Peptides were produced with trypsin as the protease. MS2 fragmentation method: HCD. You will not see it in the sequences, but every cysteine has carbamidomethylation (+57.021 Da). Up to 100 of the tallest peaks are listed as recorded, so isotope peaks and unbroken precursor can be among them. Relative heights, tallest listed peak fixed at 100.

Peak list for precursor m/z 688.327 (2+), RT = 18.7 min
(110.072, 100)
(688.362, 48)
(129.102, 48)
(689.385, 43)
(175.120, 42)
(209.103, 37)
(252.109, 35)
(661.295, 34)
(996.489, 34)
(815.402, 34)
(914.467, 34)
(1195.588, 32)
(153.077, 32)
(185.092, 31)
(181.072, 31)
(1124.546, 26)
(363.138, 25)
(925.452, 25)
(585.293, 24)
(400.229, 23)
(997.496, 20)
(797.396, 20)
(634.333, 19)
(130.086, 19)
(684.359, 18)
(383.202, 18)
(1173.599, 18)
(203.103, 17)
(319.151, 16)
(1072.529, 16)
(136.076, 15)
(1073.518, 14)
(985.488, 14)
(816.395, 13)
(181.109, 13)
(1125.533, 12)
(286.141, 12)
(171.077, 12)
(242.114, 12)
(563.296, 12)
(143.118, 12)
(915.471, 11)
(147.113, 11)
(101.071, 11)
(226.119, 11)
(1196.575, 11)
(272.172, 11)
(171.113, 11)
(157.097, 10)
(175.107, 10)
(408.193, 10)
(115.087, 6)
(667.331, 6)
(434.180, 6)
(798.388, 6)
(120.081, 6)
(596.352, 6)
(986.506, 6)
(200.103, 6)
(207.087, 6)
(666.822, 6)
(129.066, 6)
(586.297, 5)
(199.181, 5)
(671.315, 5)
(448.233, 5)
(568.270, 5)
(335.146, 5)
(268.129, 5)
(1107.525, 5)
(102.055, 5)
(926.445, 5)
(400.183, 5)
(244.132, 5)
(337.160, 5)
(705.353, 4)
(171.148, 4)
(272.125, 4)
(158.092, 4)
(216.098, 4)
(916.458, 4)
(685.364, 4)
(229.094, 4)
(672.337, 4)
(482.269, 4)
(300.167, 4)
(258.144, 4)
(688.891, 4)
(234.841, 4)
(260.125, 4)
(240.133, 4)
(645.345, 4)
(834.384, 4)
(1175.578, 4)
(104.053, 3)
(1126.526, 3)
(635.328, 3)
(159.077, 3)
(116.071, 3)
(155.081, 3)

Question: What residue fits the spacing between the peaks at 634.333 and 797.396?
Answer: A gap of 163.063 fits tyrosine (Y), residue mass 163.063.

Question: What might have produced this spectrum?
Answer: [+43.0058]-HAQAQYAYPGAR, probability 0.99

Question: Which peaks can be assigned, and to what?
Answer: 110.072 (imm H) | 175.120 (y1) | 252.109 (b2) | 996.489 (y9) | 1195.588 (y11) | 153.077 (a1) | 181.072 (b1) | 1124.546 (y10) | 363.138 (b3-NH3) | 925.452 (y8) | 400.229 (y4) | 997.496 (y9 M+1) | 797.396 (y7) | 634.333 (y6) | 383.202 (y4-NH3) | 136.076 (imm Y) | 563.296 (y5) | 101.071 (imm Q) | 226.119 (int(PGA)) | 434.180 (b4-NH3) | 1107.525 (y10-NH3) | 158.092 (y1-NH3)

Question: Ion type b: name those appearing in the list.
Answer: b1 and b2.

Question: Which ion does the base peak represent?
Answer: m/z 110.072 is imm H: the immonium ion of histidine.

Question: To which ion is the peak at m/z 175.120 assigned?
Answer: The ion observed at m/z 175.120 is y1. It represents the last residue (R), charge 1+.

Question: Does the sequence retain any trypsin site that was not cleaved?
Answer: Zero.